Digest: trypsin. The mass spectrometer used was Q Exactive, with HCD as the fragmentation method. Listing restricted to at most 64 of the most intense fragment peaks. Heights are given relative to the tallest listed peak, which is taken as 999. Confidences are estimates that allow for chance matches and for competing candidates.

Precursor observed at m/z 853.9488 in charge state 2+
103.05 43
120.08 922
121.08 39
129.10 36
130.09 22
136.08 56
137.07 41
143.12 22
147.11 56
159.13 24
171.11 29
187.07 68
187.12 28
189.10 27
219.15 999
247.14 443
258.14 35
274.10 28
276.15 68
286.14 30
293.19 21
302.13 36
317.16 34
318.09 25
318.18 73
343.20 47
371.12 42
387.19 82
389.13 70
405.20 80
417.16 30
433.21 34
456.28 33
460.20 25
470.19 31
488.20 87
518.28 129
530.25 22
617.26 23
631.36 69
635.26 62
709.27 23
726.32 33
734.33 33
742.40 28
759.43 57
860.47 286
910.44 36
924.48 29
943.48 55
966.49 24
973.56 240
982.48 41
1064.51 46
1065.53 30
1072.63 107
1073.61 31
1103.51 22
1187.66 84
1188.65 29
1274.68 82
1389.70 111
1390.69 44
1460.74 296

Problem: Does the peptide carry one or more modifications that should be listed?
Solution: No, there is none to report.

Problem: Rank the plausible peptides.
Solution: FVADSDVITQLLEEK 99%

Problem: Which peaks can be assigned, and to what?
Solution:
- 120.08: Imm-F
- 129.10: y1-H2O
- 130.09: y1-NH3
- 143.12: int VA-CO
- 147.11: y1
- 171.11: int VA
- 187.07: int AD
- 219.15: a2
- 247.14: b2
- 258.14: y2-H2O
- 274.10: int ADS
- 276.15: y2
- 286.14: int VAD
- 302.13: int SDV
- 318.09: int DSD
- 318.18: b3
- 343.20: int ITQ
- 387.19: y3-H2O
- 389.13: int ADSD
- 405.20: y3
- 417.16: int DSDV
- 433.21: b4
- 456.28: int ITQL
- 518.28: y4
- 617.26: b6-H2O
- 631.36: y5
- 635.26: b6
- 734.33: b7
- 742.40: y6-NH3
- 759.43: y6
- 860.47: y7
- 973.56: y8
- 1072.63: y9
- 1187.66: y10
- 1274.68: y11
- 1389.70: y12
- 1460.74: y13